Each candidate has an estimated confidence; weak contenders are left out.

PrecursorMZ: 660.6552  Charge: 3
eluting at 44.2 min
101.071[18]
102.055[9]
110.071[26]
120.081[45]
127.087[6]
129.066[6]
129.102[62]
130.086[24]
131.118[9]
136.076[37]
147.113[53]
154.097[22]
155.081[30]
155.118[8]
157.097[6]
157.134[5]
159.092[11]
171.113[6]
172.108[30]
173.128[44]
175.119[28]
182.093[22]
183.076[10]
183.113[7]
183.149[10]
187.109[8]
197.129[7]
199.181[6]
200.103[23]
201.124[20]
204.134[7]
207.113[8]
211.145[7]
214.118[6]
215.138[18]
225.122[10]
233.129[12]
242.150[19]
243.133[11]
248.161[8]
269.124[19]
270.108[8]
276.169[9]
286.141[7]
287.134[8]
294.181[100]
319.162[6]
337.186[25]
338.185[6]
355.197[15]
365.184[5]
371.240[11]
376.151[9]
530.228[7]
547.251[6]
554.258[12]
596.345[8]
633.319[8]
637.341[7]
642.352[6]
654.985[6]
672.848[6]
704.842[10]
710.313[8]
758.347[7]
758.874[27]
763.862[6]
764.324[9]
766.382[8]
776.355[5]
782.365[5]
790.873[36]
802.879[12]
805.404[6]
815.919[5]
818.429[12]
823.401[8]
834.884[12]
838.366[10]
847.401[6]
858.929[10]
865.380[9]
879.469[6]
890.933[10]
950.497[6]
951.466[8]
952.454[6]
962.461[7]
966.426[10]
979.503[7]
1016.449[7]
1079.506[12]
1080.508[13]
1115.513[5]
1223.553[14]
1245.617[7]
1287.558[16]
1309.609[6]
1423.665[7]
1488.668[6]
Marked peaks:
y1: 147.113
y2: 294.181
y7: 823.401
y8: 979.503
y11: 1309.609
y12++: 704.842
y14++: 790.873
y16++: 890.933
b2: 200.103
y1-H2O: 129.102
y1-NH3: 130.086
y2-H2O: 276.169
y11-CH4SO: 1245.617
y12-CH4SO++: 672.848
y14-CH4SO++: 758.874
y14-NH3++: 782.365
y16-CH4SO++: 858.929
b2-H2O: 182.093
b2-NH3: 183.076
b6-H2O: 554.258
b16-H2O++: 834.884
a1: 101.071
a2: 172.108
int(M(+15.99)LD): 376.151
int(PGM(+15.99)LD): 530.228
imm(F): 120.081
Candidate: QATVGDVNTDRPGM(+15.99)LDFK - probable or QATVGDVNTDRP(+15.99)GMLDFK - outside chance
Modifications: oxidation on M14
Bond coverage: 8 of 17
Neutral mass: 1978.944 Da

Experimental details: The sample: organism: Halichondria panicea; material: dissociated sponge cells. Proteins were proteolysed with trypsin. Mass spectrometer: Q Exactive Plus. Fragmentation method: HCD.